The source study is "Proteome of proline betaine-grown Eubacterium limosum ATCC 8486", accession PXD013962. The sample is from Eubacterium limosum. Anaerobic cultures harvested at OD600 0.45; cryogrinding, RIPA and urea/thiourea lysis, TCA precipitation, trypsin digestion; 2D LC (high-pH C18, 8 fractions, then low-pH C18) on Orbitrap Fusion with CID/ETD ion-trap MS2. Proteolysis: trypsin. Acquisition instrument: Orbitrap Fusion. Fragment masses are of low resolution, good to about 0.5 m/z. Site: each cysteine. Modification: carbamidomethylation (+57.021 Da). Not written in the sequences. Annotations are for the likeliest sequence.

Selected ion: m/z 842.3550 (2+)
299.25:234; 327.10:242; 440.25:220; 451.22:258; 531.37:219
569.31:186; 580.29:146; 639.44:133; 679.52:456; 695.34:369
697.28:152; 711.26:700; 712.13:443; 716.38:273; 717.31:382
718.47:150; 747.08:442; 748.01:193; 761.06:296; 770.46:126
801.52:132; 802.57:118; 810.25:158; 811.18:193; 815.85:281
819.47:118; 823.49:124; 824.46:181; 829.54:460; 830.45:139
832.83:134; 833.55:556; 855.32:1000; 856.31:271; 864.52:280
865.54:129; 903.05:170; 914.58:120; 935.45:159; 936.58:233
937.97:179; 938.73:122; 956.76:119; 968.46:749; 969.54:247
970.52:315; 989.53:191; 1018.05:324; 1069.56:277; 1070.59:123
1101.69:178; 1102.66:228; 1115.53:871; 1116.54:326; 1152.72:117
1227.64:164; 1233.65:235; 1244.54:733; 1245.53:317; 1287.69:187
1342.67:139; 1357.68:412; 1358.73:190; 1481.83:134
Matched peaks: 451.22 y4; 580.29 y5; 695.34 y6; 855.32 y7; 968.46 y8; 1115.53 y9; 1244.54 y10; 1357.68 y11; 679.52 y11++; 761.06 y12++; 327.10 b2; 440.25 b3; 569.31 b4; 716.38 b5; 829.54 b6; 989.53 b7; 1233.65 b9; 299.25 a2; 801.52 a6; 833.55 precursor-H2O++; 830.45 b6 iso1; 856.31 y7 iso1; 969.54 y8 iso1; 1116.54 y9 iso1; 1245.53 y10 iso1; 1358.73 y11 iso1
Likeliest peptide: YYIEFLCDESCGK
P(correct): 99%
Mods: only the fixed ones
Intensity explained: 54%
Bonds covered: 9 of 12
Measured neutral mass: 1682.695 Da